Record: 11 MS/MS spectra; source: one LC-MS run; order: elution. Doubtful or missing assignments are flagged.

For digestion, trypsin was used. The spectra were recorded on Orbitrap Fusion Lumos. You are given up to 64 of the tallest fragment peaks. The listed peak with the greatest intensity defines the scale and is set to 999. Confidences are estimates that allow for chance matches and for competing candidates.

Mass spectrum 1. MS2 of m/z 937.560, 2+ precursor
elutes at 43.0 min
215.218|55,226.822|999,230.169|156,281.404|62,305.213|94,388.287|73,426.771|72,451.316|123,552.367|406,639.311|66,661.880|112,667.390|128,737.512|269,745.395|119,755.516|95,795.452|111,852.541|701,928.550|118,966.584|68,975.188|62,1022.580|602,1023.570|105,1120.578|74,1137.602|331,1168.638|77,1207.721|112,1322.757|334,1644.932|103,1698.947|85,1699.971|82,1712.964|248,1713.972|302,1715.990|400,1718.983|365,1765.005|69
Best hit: [+304.2071]-K[+304.2071]N[+0.9840]NLQDTK[+304.2071]
ID confidence: 0.99
Ion assignments: 305.213 -> whole tag | 451.316 -> y1 | 552.367 -> y2 | 661.880 -> b6++ | 667.390 -> y3 | 737.512 -> b1 | 795.452 -> y4 | 852.541 -> b2 | 928.550 -> p-H2O++ | 966.584 -> b3 | 1022.580 -> y6 | 1120.578 -> y7-NH3 | 1137.602 -> y7 | 1207.721 -> b5 | 1322.757 -> b6

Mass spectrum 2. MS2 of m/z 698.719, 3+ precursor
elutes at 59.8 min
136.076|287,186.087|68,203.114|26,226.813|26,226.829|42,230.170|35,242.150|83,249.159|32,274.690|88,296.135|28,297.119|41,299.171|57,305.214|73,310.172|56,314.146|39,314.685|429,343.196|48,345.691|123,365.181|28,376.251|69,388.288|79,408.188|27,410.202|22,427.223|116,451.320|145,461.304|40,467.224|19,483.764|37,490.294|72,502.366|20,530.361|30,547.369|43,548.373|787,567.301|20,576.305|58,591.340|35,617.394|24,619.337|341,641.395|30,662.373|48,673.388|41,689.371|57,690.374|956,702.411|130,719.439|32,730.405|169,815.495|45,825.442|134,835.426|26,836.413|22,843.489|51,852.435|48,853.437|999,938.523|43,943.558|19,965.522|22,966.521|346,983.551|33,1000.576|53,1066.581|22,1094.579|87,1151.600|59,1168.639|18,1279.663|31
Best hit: [+304.2071]-ANEAYLQGQLGN[-17.0265]PK[+304.2071]
ID confidence: 0.70
Ion assignments: 136.076 -> immonium Y | 186.087 -> internal-QG | 242.150 -> internal-LQ | 274.690 -> y2++ | 299.171 -> internal-LQG | 305.214 -> whole tag | 314.146 -> internal-QGQ | 314.685 -> y3-NH3++ | 343.196 -> y4-NH3++ | 365.181 -> internal-LGN[-17.0265]P | 376.251 -> b1 | 451.320 -> y1 | 490.294 -> b2 | 530.361 -> y2-H2O | 548.373 -> y2 | 591.340 -> a3 | 619.337 -> b3 | 690.374 -> b4 | 702.411 -> y4 | 815.495 -> y5 | 825.442 -> a5 | 835.426 -> b5-H2O | 836.413 -> b5-NH3 | 853.437 -> b5 | 938.523 -> a6 | 943.558 -> y6 | 966.521 -> b6 | 983.551 -> y7-NH3 | 1000.576 -> y7 | 1066.581 -> a7 | 1094.579 -> b7 | 1151.600 -> b8 | 1279.663 -> b9

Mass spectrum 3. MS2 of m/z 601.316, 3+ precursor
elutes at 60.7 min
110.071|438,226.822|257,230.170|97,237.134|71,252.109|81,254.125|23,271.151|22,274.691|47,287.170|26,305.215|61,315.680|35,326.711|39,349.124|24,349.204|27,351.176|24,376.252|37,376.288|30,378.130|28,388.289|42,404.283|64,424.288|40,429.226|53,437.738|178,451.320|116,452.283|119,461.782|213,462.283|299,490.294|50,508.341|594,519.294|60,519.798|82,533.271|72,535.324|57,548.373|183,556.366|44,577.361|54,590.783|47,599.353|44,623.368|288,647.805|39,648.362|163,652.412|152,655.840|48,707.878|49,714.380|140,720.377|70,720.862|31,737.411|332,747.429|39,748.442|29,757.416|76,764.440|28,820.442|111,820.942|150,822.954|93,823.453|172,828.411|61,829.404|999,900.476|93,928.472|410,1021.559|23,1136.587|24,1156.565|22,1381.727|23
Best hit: [+304.2071]-FFDDVHNN[+0.9840]GK[+304.2071]
ID confidence: 0.99
Ion assignments: 110.071 -> immonium H | 237.134 -> internal-VH | 252.109 -> internal-HN | 305.215 -> whole tag | 351.176 -> internal-VHN | 378.130 -> internal-FDD | 424.288 -> a1 | 429.226 -> y5-NH3++ | 437.738 -> y5++ | 451.320 -> y1 | 452.283 -> b1 | 508.341 -> y2 | 533.271 -> b6++ | 599.353 -> b2 | 623.368 -> y3 | 647.805 -> b8++ | 714.380 -> b3 | 720.377 -> y4-NH3 | 737.411 -> y4 | 829.404 -> b4 | 900.476 -> a5 | 928.472 -> b5

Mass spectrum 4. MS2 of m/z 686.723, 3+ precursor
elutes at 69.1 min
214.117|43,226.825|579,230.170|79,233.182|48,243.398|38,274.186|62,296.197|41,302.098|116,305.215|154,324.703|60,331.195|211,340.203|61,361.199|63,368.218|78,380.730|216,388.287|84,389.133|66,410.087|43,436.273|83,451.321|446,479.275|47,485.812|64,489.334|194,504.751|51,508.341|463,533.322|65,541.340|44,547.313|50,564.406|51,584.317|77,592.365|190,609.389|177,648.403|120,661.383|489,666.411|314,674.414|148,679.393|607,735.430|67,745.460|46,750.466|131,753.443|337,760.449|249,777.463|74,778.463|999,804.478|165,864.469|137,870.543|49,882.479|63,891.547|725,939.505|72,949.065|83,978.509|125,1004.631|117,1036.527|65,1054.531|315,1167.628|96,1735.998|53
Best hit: [+304.2071]-SSISVLIN[+0.9840]GESGTGK[+304.2071]
ID confidence: 0.90
Ion assignments: 296.197 -> y3-H2O++ | 302.098 -> internal-N[+0.9840]GE | 305.215 -> whole tag | 324.703 -> y4-H2O++ | 368.218 -> y5-H2O++ | 389.133 -> internal-N[+0.9840]GES | 451.321 -> y1 | 479.275 -> b2 | 508.341 -> y2 | 584.317 -> y9++ | 592.365 -> b3 | 609.389 -> y3 | 648.403 -> y4-H2O | 661.383 -> b4-H2O | 666.411 -> y4 | 679.393 -> b4 | 735.430 -> y5-H2O | 750.466 -> a5 | 753.443 -> y5 | 760.449 -> b5-H2O | 778.463 -> b5 | 864.469 -> y6-H2O | 882.479 -> y6 | 891.547 -> b6 | 939.505 -> y7 | 1004.631 -> b7 | 1036.527 -> y8-H2O | 1054.531 -> y8 | 1167.628 -> y9

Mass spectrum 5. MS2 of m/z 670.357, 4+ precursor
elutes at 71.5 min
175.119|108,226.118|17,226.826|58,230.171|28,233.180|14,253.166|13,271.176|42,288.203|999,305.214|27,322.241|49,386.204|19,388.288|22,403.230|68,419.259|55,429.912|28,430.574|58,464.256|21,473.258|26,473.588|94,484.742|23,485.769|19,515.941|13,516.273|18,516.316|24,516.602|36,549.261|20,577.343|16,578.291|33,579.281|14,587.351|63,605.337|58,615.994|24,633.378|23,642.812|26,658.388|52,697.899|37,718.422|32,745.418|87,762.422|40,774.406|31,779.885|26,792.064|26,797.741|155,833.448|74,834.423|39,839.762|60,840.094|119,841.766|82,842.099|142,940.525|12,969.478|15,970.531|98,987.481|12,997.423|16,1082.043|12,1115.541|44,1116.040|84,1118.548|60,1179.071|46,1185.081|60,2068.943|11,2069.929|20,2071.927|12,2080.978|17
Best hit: no peptide assigned

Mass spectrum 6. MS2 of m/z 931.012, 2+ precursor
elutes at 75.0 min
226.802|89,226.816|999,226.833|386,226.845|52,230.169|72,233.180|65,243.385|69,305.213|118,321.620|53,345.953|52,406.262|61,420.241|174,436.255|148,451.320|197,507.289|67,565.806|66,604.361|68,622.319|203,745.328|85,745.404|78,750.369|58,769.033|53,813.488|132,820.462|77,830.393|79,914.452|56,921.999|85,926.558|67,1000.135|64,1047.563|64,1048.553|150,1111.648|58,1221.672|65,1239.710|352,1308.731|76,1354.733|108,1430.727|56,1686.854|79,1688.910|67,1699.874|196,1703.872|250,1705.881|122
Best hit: [+304.2071]-MAN[+0.9840]QANIPVITLDR
ID confidence: 0.80
Ion assignments: 305.213 -> whole tag | 436.255 -> b1 | 507.289 -> b2 | 622.319 -> b3 | 750.369 -> b4 | 813.488 -> y7 | 921.999 -> p-H2O++ | 926.558 -> y8 | 1048.553 -> b7 | 1111.648 -> y10 | 1221.672 -> y11-H2O | 1239.710 -> y11 | 1354.733 -> y12

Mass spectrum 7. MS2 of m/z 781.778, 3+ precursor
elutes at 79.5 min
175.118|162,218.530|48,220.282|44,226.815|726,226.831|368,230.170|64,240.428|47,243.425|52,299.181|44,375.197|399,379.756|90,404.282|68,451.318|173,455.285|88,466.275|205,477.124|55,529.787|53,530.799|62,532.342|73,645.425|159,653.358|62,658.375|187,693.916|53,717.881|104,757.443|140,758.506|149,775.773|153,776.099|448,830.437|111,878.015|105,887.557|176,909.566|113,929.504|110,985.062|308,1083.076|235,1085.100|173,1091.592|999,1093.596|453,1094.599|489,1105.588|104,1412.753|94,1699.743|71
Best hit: [+304.2071]-K[+304.2071]GDEIAAVVLQVDAER with a sodium ion in place of a proton (+21.982 Da) (unlocalised)
ID confidence: 0.90
Ion assignments: 175.118 -> y1 | 375.197 -> y3 | 455.285 -> b3++ | 530.799 -> b4++ | 658.375 -> b7++ | 717.881 -> y13++ | 757.443 -> b9++ | 775.773 -> p-H2O+++ | 776.099 -> p-NH3+++ | 830.437 -> y7 | 878.015 -> b11++ | 909.566 -> b3 | 929.504 -> y8 | 985.062 -> b13++ | 1085.100 -> b15++

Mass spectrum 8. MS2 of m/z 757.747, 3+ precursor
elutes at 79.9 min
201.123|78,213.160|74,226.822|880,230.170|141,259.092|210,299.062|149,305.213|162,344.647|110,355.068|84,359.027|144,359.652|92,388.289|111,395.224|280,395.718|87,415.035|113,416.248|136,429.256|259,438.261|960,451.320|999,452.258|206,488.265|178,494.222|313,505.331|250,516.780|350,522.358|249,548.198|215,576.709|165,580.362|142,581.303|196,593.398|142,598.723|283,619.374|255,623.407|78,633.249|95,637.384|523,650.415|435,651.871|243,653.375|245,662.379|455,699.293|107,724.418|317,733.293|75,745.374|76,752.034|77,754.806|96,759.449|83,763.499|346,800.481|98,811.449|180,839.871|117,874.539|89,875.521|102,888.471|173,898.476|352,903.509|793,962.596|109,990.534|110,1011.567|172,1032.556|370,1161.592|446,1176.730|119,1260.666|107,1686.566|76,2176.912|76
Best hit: [+304.2071]-SLSD[-18.0106]TLEEVLSSSGEK[+304.2071]
ID confidence: 0.35
Runners-up: [+304.2071]-SLSDT[-18.0106]LEEVLSSSGEK[+304.2071] (confidence 0.30); [+304.2071]-SLS[-18.0106]DTLEEVLSSSGEK[+304.2071] (confidence 0.20)
Ion assignments (first sequence): 305.213 -> whole tag | 451.320 -> y1 | 505.331 -> b2 | 580.362 -> y2 | 619.374 -> y3-H2O | 637.384 -> y3 | 724.418 -> y4 | 811.449 -> y5 | 875.521 -> a6 | 898.476 -> y6 | 903.509 -> b6 | 1011.567 -> y7 | 1032.556 -> b7 | 1161.592 -> b8 | 1260.666 -> b9

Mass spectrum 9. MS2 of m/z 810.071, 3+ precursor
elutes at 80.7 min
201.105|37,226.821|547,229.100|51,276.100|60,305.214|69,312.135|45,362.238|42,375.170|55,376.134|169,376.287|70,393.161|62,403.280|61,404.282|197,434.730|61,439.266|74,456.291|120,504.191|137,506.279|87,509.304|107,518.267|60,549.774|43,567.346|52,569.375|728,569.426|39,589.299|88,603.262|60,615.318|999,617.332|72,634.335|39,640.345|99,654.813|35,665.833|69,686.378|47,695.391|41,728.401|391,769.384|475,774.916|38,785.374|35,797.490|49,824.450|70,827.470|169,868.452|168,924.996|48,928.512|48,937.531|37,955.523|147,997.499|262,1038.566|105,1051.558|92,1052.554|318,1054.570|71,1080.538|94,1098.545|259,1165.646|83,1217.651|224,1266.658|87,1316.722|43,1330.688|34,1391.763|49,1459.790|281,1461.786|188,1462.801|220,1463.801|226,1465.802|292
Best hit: [+304.2071]-GFMEVETPMM[+15.9949]QVIPGGASAR
ID confidence: 0.50
Runners-up: [+304.2071]-GFMEVETPM[+15.9949]MQVIPGGASAR (confidence 0.45)
Ion assignments (first sequence): 305.214 -> whole tag | 362.238 -> b1 | 375.170 -> internal-M[+15.9949]QV | 376.134 -> internal-PMM[+15.9949] | 504.191 -> internal-PMM[+15.9949]Q | 509.304 -> b2 | 518.267 -> y6 | 603.262 -> internal-PMM[+15.9949]QV | 615.318 -> y7 | 640.345 -> b3 | 665.833 -> y13++ | 728.401 -> y8 | 769.384 -> b4 | 827.470 -> y9 | 868.452 -> b5 | 937.531 -> y10-H2O | 955.523 -> y10 | 997.499 -> b6 | 1038.566 -> y11-CH4SO | 1080.538 -> b7-H2O | 1098.545 -> b7 | 1266.658 -> y13-CH4SO

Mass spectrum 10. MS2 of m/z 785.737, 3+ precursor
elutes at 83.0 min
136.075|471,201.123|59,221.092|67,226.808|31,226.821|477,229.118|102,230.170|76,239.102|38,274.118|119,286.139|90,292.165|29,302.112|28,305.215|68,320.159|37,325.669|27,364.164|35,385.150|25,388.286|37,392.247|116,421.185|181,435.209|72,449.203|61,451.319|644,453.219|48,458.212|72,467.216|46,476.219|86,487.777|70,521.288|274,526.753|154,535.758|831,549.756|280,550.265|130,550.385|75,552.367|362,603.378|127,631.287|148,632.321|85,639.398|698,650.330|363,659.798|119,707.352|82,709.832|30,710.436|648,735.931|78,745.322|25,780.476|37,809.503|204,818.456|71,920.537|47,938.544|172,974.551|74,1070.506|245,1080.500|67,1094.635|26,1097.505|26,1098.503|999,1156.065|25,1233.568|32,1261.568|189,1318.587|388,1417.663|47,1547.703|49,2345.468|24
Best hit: [+304.2071]-SEEGN[-17.0265]FFYGVEVASTK[+304.2071]
ID confidence: 0.75
Ion assignments: 136.075 -> immonium Y | 201.123 -> internal-VE-CO | 221.092 -> internal-YG | 229.118 -> internal-VE | 286.139 -> internal-GVE | 302.112 -> internal-GN[-17.0265]F | 305.215 -> whole tag | 320.159 -> internal-YGV | 392.247 -> b1 | 449.203 -> internal-YGVE | 451.319 -> y1 | 521.288 -> b2 | 552.367 -> y2 | 632.321 -> b3-H2O | 639.398 -> y3 | 650.330 -> b3 | 707.352 -> b4 | 710.436 -> y4 | 809.503 -> y5 | 920.537 -> y6-H2O | 938.544 -> y6 | 1070.506 -> a7 | 1080.500 -> b7-H2O | 1094.635 -> y8 | 1098.503 -> b7 | 1233.568 -> a8 | 1261.568 -> b8 | 1318.587 -> b9 | 1417.663 -> b10

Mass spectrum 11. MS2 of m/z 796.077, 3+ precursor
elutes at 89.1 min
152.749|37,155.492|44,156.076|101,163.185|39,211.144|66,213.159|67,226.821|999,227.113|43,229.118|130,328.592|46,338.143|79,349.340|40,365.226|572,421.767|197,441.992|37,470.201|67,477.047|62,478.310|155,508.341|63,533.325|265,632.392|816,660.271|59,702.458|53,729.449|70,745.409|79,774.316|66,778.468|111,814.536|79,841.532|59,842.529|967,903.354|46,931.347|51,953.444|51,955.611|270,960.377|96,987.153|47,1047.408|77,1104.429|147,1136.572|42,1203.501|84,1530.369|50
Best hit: [+304.2071]-LDVPLLVEVGSGENW[+3.9949]DQAH
ID confidence: 0.65
Runners-up: [+304.2071]-IDVPLLVEVGSGENW[+3.9949]DQAH (confidence 0.25)
Ion assignments (first sequence): 156.076 -> y1 | 211.144 -> internal-PL | 213.159 -> internal-LV | 227.113 -> y2 | 229.118 -> internal-VE | 338.143 -> y3-NH3 | 470.201 -> y4 | 533.325 -> b2 | 632.392 -> b3 | 660.271 -> y5 | 729.449 -> b4 | 774.316 -> y6 | 814.536 -> a5 | 842.529 -> b5 | 903.354 -> y7 | 955.611 -> b6 | 960.377 -> y8 | 1047.408 -> y9 | 1104.429 -> y10 | 1203.501 -> y11